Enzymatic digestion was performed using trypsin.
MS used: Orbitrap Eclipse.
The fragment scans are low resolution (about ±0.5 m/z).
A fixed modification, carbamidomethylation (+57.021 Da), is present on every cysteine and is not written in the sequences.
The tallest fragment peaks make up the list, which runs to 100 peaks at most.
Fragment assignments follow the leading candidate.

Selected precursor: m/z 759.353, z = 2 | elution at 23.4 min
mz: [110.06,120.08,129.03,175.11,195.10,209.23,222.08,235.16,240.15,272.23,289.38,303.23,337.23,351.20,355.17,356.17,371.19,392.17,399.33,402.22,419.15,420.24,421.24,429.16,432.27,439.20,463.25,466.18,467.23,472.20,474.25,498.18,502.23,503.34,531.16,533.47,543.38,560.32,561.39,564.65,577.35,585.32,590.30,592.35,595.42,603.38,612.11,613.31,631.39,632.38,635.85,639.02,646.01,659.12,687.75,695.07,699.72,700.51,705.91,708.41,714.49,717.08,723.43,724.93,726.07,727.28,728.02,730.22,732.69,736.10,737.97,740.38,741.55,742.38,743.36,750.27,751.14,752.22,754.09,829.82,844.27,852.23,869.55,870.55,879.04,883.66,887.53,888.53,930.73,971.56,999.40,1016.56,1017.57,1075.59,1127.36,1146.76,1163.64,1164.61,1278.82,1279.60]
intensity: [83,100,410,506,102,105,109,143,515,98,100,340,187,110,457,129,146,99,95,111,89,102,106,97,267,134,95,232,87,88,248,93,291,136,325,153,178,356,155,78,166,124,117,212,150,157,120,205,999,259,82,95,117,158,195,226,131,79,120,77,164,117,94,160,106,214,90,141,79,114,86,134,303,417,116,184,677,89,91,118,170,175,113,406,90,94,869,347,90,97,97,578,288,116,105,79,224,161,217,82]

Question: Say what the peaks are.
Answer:
y1: 175.11
y2: 303.23
y3: 432.27
y4: 560.32
y5: 631.39
y7: 887.53
y8: 1016.56
y9: 1163.64
b2: 240.15
b3: 355.17
b4: 502.23
y9-17: 1146.76
b3-18: 337.23
b5-18: 613.31
a4: 474.25
a5: 603.38
b6-17 or y6-17: 742.38
immonium F: 120.08
b3+i: 356.17
y4+i: 561.39
y5+i: 632.38
y7+i: 888.53
y8+i: 1017.57
y9+i: 1164.61

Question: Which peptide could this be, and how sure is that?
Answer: (-17.03)-QKDFEQQAQEQR
Match confidence: almost certain, 99%